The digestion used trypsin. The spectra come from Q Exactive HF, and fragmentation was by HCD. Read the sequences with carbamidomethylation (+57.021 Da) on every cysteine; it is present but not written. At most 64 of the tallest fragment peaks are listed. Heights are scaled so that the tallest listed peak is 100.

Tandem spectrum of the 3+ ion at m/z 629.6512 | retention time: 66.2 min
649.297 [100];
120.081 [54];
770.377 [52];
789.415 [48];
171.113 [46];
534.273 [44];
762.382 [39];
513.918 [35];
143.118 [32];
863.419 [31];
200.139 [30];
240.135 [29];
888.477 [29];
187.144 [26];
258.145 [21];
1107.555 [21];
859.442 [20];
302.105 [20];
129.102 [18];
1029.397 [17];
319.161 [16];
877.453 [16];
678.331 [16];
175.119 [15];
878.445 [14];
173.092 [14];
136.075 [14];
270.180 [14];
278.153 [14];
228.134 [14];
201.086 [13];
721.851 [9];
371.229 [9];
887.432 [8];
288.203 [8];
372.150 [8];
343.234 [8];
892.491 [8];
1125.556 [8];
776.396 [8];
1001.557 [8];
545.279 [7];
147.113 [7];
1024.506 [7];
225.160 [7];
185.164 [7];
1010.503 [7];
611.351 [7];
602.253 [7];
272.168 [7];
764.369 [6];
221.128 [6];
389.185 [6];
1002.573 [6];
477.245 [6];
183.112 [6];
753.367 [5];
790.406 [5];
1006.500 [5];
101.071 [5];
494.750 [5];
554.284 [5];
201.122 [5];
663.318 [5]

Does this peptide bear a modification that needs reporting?
The answer is no.

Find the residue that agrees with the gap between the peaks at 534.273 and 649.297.
Subtraction gives 115.024, which matches the residue mass of aspartate (D) (115.027).

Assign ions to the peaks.
649.297 y6, 120.081 Imm-F, 171.113 b2, 534.273 y5, 762.382 y7, 143.118 a2, 863.419 y8, 1107.555 b12-H2O, 859.442 b10-H2O, 129.102 y1-H2O, 877.453 b10, 878.445 y18-H2O++, 173.092 int(TA), 278.153 y2, 887.432 y18++, 372.150 int(DGAQ), 1125.556 b12, 776.396 b9, 147.113 y1, 1024.506 b11, 1010.503 y9, 764.369 y15-NH3++, 389.185 y3-NH3, 477.245 y4, 1006.500 b11-H2O, 101.071 Imm-Q, 554.284 b12-H2O++

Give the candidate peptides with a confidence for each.
IGTAPHGAATFTIDGAQMK (confidence 0.99)

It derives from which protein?
Uncharacterized protein (BSQ50_11785, A0A3S6QYU3, Liquorilactobacillus nagelii), residues 17 to 35.